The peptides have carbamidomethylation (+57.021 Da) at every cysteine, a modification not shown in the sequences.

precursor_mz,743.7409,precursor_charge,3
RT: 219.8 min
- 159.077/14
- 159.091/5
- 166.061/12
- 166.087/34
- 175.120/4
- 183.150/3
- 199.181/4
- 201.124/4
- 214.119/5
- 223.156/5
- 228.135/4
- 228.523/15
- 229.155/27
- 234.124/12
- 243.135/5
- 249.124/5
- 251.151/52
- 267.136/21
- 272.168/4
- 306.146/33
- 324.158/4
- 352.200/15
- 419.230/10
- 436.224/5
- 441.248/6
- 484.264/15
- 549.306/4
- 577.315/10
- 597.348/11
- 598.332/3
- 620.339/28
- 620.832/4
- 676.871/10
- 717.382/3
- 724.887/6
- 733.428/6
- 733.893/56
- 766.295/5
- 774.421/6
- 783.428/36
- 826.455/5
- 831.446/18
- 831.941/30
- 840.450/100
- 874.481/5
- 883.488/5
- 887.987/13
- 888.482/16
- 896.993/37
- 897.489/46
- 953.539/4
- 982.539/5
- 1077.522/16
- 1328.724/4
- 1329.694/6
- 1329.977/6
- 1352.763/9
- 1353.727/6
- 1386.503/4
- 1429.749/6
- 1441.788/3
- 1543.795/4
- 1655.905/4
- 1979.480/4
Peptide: IHTLEDFQRVINVNLIGTF
Assignment confidence: 99%
Calculated mass: 2228.1954 Da
Mass error: +2.5 ppm
Bond coverage: 10 of 18
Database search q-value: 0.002
Protein match: 3-hydroxyacyl-CoA dehydrogenase type-2 (Hsd17b10, O08756)
Location: 108-126
Species: Mus musculus
Observed mass: 2228.201 Da
Termini: one end was not made by the enzyme
Order not fixed by the main ion series: I1-H2, L4-I11
Assigned peaks: 159.077 is internal-GT | 166.087 is y1 | 214.119 is internal-NV | 223.156 is a2 | 228.135 is internal-IN | 243.135 is internal-LE | 249.124 is y2-H2O | 251.151 is b2 | 267.136 is y2 | 306.146 is y3-H2O | 324.158 is y3 | 352.200 is b3 | 419.230 is y4-H2O | 441.248 is internal-INVN | 676.871 is b11++ | 724.887 is b12-H2O++ | 733.893 is b12++ | 774.421 is b13-H2O++ | 783.428 is b13++ | 831.446 is b14-H2O++ | 831.941 is b14-NH3++ | 840.450 is b14++ | 887.987 is b15-H2O++ | 888.482 is b15-NH3++ | 896.993 is b15++ | 897.489 is b15++ iso1 | 953.539 is b16++

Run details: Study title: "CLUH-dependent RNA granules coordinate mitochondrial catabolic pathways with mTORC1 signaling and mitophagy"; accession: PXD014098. Sample origin: Mus musculus. Sample conditions: material: primary hepatocytes; genotype: liver-specific Cluh knockout. Protease: trypsin. These are HCD spectra acquired on Q Exactive.